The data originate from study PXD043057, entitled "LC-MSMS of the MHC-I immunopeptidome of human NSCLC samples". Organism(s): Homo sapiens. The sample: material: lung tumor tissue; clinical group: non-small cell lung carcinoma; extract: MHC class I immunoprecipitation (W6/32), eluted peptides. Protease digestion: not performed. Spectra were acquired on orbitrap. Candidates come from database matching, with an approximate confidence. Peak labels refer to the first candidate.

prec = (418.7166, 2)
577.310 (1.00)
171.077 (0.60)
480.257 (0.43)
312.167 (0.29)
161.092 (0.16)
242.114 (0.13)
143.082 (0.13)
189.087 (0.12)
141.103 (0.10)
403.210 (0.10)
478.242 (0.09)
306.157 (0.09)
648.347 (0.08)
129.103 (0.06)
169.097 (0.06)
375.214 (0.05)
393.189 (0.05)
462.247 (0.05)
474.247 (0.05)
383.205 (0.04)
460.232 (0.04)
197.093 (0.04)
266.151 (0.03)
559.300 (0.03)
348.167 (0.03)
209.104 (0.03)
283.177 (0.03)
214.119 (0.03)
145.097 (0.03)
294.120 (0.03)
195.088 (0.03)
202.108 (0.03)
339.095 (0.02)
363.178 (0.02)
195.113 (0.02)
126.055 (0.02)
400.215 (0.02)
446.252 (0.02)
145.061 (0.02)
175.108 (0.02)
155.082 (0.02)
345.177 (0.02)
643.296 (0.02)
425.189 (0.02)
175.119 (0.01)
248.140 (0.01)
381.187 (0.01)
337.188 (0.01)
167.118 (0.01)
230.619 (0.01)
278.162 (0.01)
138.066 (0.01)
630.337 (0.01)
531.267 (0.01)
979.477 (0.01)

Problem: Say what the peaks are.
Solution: 141.103 is internal AP-CO, 161.092 is a2, 167.118 is internal PP-CO, 169.097 is internal AP, 171.077 is b2-H2O, 175.108 is y2, 189.087 is b2, 195.088 is internal HG, 195.113 is internal PP, 209.104 is internal AH, 242.114 is b3-H2O, 266.151 is internal APP, 306.157 is internal PAH, 312.167 is y3, 337.188 is internal APPA, 363.178 is internal PAHG, 383.205 is y4, 403.210 is internal PPAH, 460.232 is internal PPAHG, 480.257 is y5, 577.310 is y6, 648.347 is y7

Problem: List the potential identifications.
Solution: STAPPAHGV
Posterior probability: 0.99

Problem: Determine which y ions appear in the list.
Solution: y2, y3, y4, y5, y6 and y7.

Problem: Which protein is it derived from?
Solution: Mucin-1 (MUC1, P15941), residues 130 to 138.

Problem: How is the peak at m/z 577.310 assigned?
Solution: m/z 577.310 = y6; the last 6 residues (PPAHGV), charge 1+.